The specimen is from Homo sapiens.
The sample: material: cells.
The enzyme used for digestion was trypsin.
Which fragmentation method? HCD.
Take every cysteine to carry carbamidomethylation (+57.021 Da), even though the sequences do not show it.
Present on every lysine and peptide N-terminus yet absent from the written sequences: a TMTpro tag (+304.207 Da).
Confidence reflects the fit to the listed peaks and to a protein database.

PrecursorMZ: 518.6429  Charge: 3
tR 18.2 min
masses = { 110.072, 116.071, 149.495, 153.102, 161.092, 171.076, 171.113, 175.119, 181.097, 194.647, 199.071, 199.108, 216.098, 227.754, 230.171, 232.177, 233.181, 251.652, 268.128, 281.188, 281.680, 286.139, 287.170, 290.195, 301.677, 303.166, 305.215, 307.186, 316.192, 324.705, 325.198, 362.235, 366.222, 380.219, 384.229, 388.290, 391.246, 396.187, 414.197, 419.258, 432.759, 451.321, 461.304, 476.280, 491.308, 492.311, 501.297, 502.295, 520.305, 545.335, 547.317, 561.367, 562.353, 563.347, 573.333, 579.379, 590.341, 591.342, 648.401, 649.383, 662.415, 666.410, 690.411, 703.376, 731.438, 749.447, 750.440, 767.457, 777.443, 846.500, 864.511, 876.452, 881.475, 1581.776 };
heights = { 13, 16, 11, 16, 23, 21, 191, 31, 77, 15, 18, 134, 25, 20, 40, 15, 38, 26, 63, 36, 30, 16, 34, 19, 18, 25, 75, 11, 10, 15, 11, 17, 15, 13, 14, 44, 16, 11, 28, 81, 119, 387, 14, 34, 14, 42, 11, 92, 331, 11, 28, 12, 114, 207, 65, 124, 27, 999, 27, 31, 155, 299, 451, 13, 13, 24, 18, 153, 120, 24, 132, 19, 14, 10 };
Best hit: GGTAVPTSQK (confident, 99%)
Mods: only the fixed ones | Calculated monoisotopic mass: 1552.9070 Da | Precursor mass error: -0.1 ppm | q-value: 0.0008 | Protein match: Mitochondrial import inner membrane translocase subunit Tim21 (TIMM21, Q9BVV7) | Location: 91-100 | Organism: Homo sapiens
Ion assignments:
171.113  internal-AV
181.097  internal-PT-H2O
199.108  internal-PT
216.098  internal-SQ
268.128  internal-PTS-H2O
281.680  y2-NH3++
286.139  internal-PTS
290.195  y2++
305.215  tag ion
324.705  y3-H2O++
325.198  y3-NH3++
362.235  b1
384.229  y4++
414.197  internal-PTSQ
419.258  b2
432.759  y5++
451.321  y1
492.311  a3
502.295  b3-H2O
520.305  b3
561.367  y2-H2O
562.353  y2-NH3
563.347  a4
573.333  b4-H2O
579.379  y2
591.342  b4
648.401  y3-H2O
649.383  y3-NH3
662.415  a5
666.410  y3
690.411  b5
749.447  y4-H2O
767.457  y4
846.500  y5-H2O
864.511  y5